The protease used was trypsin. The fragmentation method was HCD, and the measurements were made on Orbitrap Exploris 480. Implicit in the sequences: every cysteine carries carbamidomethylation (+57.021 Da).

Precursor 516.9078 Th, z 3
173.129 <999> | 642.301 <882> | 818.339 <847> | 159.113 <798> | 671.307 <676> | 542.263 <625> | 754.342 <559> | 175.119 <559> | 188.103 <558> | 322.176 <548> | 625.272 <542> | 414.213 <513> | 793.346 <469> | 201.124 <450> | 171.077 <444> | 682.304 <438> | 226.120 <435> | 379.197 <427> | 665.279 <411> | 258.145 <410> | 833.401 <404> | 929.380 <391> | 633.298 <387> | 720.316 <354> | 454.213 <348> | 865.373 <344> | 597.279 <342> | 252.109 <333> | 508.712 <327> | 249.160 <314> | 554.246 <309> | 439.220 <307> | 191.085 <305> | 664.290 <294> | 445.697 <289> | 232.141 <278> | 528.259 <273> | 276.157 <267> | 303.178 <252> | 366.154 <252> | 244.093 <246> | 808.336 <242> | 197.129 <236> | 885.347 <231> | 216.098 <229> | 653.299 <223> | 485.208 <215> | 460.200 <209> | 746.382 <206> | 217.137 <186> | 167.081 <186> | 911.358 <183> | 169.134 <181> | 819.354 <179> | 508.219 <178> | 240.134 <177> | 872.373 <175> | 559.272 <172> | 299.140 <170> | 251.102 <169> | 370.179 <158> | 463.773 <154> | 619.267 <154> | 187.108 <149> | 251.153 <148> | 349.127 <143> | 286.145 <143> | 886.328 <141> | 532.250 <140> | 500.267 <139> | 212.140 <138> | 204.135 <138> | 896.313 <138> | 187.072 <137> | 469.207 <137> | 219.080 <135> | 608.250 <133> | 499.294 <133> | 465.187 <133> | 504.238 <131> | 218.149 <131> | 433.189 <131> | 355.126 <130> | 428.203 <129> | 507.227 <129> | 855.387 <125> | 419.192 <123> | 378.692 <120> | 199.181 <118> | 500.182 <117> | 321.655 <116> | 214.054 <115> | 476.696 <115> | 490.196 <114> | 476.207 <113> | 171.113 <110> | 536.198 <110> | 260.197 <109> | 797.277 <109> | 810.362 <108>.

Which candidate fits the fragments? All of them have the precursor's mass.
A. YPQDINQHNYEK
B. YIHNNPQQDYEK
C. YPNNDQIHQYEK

Option B.

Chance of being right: 99%
Fragment ions: y2 276.157, y3 439.220, y4 554.246, y5 682.304, y6 810.362, y7++ 454.213, b3 414.213, b4 528.259, b5 642.301, b5++ 321.655, b6++ 370.179, y2-H2O 258.145, y5-H2O 664.290, y5-NH3 665.279, y6-NH3 793.346, y7-NH3++ 445.697, b5-NH3 625.272, a2 249.160, HNN internal 366.154, PQQD internal 469.207, QDYE internal 536.198